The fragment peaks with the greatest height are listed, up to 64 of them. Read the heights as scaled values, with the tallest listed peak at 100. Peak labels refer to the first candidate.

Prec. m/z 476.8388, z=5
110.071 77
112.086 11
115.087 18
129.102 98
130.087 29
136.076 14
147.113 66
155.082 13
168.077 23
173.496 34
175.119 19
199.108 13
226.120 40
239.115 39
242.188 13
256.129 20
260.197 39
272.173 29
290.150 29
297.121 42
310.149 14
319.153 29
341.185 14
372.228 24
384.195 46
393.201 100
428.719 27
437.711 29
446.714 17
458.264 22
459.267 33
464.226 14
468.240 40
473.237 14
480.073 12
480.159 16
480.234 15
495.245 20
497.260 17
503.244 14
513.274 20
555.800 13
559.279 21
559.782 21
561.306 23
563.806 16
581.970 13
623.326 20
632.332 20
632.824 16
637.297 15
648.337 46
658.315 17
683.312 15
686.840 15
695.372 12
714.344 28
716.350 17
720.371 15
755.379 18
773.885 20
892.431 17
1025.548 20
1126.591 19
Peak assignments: 147.113 y1 +K; 372.228 y3 +PQ; 695.372 y6 +PPE; 1025.548 y9 +SSR; 513.274 y9 2+; 1126.591 y10 +T; 563.806 y10 2+; 632.332 y11 2+ +H; 581.970 y16 3+; 239.115 b2 +TH; 637.297 b5 +K[Carboxymethyl]PD; 319.153 b5 2+; 892.431 b8 +PGT; 446.714 b8 2+; 495.245 b9 2+ +P; 559.279 b10 2+ +Q; 129.102 y1-H2O; 130.087 y1-NH3; 623.326 y11-H2O 2+; 310.149 b5-H2O 2+; 716.350 b6-H2O; 437.711 b8-H2O 2+; 473.237 prec-H2O 5+; 256.129 int PGT; 464.226 int TPQH; 110.071 immonium H; 112.086 immonium R-NH3; 559.782 b10 2+ iso1
Assignment: THK[Carboxymethyl]PDPGTPQHTSSRPPEPQK - 70%
Observed mass: 2379.158 Da

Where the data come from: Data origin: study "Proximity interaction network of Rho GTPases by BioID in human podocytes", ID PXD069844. The biological source of the sample is Homo sapiens. Sample details: material: immortalized podocytes, streptavidin pulldown; treatment: BioID bait Cdc42; genotype: wild type. Protease used: trypsin. These spectra were measured on Orbitrap Fusion.